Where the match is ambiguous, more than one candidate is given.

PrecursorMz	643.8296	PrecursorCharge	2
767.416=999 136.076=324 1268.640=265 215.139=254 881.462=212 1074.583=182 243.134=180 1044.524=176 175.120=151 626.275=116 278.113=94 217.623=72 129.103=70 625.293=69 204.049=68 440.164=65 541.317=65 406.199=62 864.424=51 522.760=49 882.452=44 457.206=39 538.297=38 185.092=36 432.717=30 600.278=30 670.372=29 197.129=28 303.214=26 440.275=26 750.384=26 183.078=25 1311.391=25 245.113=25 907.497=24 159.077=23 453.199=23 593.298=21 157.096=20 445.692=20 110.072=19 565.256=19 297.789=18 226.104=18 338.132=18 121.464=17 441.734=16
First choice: ELYNPETHKR
Reliability: 0.99
Runners-up: none in contention
Modified residues: none; Elemental formula: C56H87N17O18; Calculated monoisotopic mass: 1285.6415 Da; Mass error: +2.4 ppm; Explained intensity: 66%; Bond coverage: 8 of 9; Protein: Polyamine-transporting ATPase 13A3 (ATP13A3, Q9H7F0); Organism: Homo sapiens; Observed mass: 1285.645 Da; Stretches of unproven order: E1-L2
Explained peaks:
  110.072 imm. H
  136.076 imm. Y
  175.120 y1
  215.139 a2
  243.134 b2
  278.113 int(YN)
  303.214 y2
  406.199 b3
  432.717 y7-NH3²⁺
  440.275 y3
  522.760 y8²⁺
  541.317 y4
  670.372 y5
  750.384 y6-NH3
  767.416 y6
  864.424 y7-NH3
  881.462 y7
  1044.524 y8

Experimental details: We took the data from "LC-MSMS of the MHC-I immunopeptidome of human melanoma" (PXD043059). Sample species: Homo sapiens. Experimental condition: extract: MHC class I immunoprecipitated peptides. Which protease was used? None; the peptides were measured undigested. The instrument used was orbitrap.